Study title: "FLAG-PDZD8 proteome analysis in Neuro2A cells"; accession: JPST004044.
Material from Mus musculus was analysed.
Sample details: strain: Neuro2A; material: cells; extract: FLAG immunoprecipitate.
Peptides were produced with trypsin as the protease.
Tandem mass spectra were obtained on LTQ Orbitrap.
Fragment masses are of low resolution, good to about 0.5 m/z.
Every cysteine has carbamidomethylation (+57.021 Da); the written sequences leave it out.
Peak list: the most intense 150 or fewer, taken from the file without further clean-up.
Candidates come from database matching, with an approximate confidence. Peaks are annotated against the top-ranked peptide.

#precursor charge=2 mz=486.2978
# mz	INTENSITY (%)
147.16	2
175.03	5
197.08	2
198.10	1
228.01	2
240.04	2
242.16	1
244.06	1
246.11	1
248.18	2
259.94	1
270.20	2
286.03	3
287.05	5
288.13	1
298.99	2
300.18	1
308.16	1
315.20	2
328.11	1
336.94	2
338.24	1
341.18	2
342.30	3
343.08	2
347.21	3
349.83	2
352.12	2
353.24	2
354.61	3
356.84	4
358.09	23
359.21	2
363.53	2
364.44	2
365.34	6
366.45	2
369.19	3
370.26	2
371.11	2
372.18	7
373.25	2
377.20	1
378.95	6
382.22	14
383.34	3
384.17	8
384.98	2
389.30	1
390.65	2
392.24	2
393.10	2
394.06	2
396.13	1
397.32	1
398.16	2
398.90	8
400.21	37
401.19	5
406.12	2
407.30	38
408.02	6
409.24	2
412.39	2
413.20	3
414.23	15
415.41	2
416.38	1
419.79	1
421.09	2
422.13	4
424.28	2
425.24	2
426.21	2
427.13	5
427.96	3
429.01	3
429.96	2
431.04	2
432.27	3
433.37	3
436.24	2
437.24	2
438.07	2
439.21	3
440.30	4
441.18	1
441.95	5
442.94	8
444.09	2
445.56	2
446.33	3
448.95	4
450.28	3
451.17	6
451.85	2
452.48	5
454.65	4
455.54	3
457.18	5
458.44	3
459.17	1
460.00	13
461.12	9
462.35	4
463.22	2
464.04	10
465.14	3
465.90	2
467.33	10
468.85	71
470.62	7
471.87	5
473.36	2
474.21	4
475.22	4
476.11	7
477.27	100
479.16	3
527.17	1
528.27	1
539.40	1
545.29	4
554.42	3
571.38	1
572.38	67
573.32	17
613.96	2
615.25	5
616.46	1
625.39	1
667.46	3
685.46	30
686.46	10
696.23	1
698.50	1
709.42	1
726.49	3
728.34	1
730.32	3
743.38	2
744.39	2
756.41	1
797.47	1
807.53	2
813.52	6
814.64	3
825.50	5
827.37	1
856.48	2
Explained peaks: 147.16 [y1 +K], 347.21 [y3 +TV], 572.38 [y5 +PQ], 685.46 [y6 +L], 813.52 [y7 +K], 407.30 [y7^2], 400.21 [b4], 726.49 [b7 +PQT], 825.50 [b8 +V], 667.46 [y6-H2O], 270.20 [b3-NH3], 382.22 [b4-H2O], 477.27 [precursor-H2O^2], 401.19 [b4+i], 573.32 [y5+i], 686.46 [y6+i], 814.64 [y7+i]
Peptide call: SAKLPQTVK, probability 99%
Theoretical neutral mass: 970.5811 Da; Precursor mass error: -0.1 ppm; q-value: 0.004; Taxon: Mus musculus; Neutral mass: 970.581 Da